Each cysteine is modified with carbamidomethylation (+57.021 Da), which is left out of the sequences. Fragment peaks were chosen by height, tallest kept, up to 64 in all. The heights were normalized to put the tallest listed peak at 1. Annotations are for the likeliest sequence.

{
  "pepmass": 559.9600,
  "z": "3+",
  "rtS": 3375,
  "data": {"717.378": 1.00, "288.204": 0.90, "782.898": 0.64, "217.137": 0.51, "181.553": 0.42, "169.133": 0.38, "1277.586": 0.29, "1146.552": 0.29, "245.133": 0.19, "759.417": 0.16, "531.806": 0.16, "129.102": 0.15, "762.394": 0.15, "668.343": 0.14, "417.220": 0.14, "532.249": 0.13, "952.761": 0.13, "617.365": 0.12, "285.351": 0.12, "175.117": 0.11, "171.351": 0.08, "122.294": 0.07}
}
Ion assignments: 175.117 (y_1) | 217.137 (a_2) | 245.133 (b_2) | 288.204 (y_2) | 717.378 (y_12++) | 782.898 (y_13++)
Candidates:
1. IMVSRSELDMLDIR [good, 90%]
Modifications: none; Elemental formula: C70H124N20O23S2; Theoretical neutral mass: 1676.8590 Da; Mass error: -0.5 ppm; Intensity explained: 53%; Bonds covered: 4 of 13; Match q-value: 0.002; From protein: Annexin A6 (ANXA6, P08133); Protein positions: 277-290; Precursor neutral mass: 1676.858 Da; Residues the ladder does not order: V3-D12

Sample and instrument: Source organism: Homo sapiens. Conditions of this sample: strain: HAP1; material: cells; genotype: ADO knockout, transfected with JUNB-FLAG plasmid; health: chronic myelogenous leukemia derived cell line; treatment: non-targeting control siRNA; dose: 25 nM siRNA; medium: IMDM; extract: JUNB-FLAG immunoprecipitation (Flag-Trap), Arg-C digest. Instrument used: Orbitrap Eclipse. Fragmentation used: HCD.